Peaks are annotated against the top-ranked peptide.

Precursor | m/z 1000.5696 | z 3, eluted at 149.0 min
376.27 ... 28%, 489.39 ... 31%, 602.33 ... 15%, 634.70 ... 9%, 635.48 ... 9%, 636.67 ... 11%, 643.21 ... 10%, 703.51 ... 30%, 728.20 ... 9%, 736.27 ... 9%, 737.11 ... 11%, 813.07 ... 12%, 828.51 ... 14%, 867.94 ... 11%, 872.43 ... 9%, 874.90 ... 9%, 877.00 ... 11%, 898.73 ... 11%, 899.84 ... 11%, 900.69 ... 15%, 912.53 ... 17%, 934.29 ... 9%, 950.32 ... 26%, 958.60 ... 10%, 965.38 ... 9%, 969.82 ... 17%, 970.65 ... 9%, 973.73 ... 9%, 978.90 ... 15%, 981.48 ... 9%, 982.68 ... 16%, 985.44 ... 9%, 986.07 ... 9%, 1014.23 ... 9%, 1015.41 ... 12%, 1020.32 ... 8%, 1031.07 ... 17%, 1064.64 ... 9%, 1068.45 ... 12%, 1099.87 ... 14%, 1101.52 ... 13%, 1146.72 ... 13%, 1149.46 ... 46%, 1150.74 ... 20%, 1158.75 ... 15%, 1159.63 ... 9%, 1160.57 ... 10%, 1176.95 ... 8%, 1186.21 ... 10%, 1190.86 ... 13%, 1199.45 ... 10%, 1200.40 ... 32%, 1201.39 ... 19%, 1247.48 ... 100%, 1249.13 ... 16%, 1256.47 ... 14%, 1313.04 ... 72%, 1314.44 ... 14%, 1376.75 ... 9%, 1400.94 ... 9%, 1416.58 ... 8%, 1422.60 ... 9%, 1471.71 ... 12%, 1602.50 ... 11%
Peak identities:
y1	376.27
y2	489.39
y3	602.33
y4	703.51
b13²⁺	736.27
y14²⁺	900.69
b16-H2O²⁺	912.53
b17²⁺	950.32
b8	973.73
y16²⁺	1014.23
b19²⁺	1099.87
y7	1101.52
b20²⁺	1149.46
y8	1158.75
y8+i	1159.63
b21-H2O²⁺	1190.86
b22-H2O²⁺	1247.48
b22²⁺	1256.47
b23²⁺	1313.04
b12	1400.94
b13	1471.71
Peptide call: [TMT6plex]-VNTSSALANISLALEQGC[Nethylmaleimide]AVTLLK[TMT6plex]
How sure: 0.90
Competing matches: none close
Modified residues: a TMT 6/10/11-plex tag on the N-terminus, N-ethylmaleimide on C18 and a TMT 6/10/11-plex tag on K24 | Calculated monoisotopic mass: 2998.6779 Da | Explained intensity: 50% | Backbone bonds with an ion: 11 of 23 | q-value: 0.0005 | Order taken from the database: V1-A8, N9-I10, S11-L12, L14-Q16, C18-A19

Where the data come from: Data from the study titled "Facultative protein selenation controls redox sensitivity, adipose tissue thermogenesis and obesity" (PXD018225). Sample origin: Mus musculus. Digestion of the proteins employed trypsin. Instrument and fragmentation method: LTQ Orbitrap Velos, CID. The fragment scans are low resolution (about ±0.5 m/z).